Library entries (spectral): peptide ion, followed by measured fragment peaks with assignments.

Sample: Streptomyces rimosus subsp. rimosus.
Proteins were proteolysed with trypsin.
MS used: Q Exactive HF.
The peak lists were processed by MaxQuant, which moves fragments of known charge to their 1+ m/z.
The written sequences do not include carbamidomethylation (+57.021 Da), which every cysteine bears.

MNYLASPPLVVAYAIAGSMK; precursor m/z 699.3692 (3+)
1416.795:50 [y14] 1319.742:15 [y13] 1271.592:6 1109.606:11 [y11] 1086.569:35 [b10] 1068.549:9 [b10-H2O] 1043.652:12 1010.537:58 [y10]
987.500:34 [b9] 970.479:6 [b9-NH3] 930.566:13 911.467:88 [y9] 874.413:23 [b8] 840.429:100 [y8] 811.474:8 777.360:23 [b7]
759.350:10 [b7-H2O] 759.342:9 680.307:21 [b6] 677.365:64 [y7] 669.348:9 664.403:8 662.293:29 [b6-H2O] 606.329:54 [y6]
593.274:8 [b5] 577.372:11 [internal PPLVVA] 522.240:9 [b4] 506.335:17 [internal PPLVV] 504.321:25 493.243:68 [y5] 477.218:7 462.234:6 [internal NYLA]
425.279:7 422.207:45 [y4] 409.155:42 [b3] 407.266:41 [internal PPLV] 405.212:8 [internal VAYA] 395.229:8 [internal SPPL] 391.196:7 [internal NYL] 379.271:12
365.184:15 [y3] 357.178:8 348.192:7 [internal YLA] 329.184:7 [internal IAGS] 308.198:26 [internal PPL] 306.145:10 [internal AYA] 278.154:13 [y2] 272.173:21
258.109:19 246.091:54 [b2] 235.108:14 [internal AY] 229.065:7 [b2-NH3] 211.145:10 [internal PL] 207.113:11 [internal AY-CO] 201.070:7 199.145:11 [internal VV]
190.087:7 185.129:7 [internal LA] 183.150:7 [internal PL-CO] 175.119:8 171.150:18 [internal VV-CO] 171.113:8 [internal VA] 162.092:10 147.113:14 [y1]
Match probability: 0.99

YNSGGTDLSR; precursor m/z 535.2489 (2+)
1069.523:43 1050.514:3 1034.466:3 932.462:21 906.428:14 [y9] 894.416:3 889.403:11 [y9-NH3] 888.421:5 [y9-H2O]
871.395:3 843.400:3 822.373:3 821.357:5 802.388:5 801.403:4 794.374:3 792.385:60 [y8]
774.373:6 [y8-H2O] 772.433:18 705.354:28 [y7] 692.322:3 648.333:17 [y6] 618.322:4 591.312:7 [y5] 532.291:2
518.306:4 490.264:10 [y4] 487.280:3 401.288:6 375.236:17 [y3] 308.172:3 298.098:9 281.071:3
278.115:17 [b2] 277.119:6 262.151:6 [y2] 261.088:13 [b2-NH3] 260.198:4 250.119:6 [a2] 248.161:7 233.093:22
202.083:4 [internal NS] 191.091:2 185.092:3 175.119:22 [y1] 158.093:3 [y1-NH3] 157.098:4 155.093:9 147.113:14
147.044:3 138.067:2 136.076:100 [imm(Y)] 133.043:2 130.087:7 129.103:15 120.081:2 112.087:3 [imm(R-NH3)]
110.072:49 102.056:3 101.072:4 87.056:4 [imm(N)] 86.097:16 [imm(L/I)] 84.082:11 84.045:3 74.061:5 [imm(T)]
Match probability: 0.99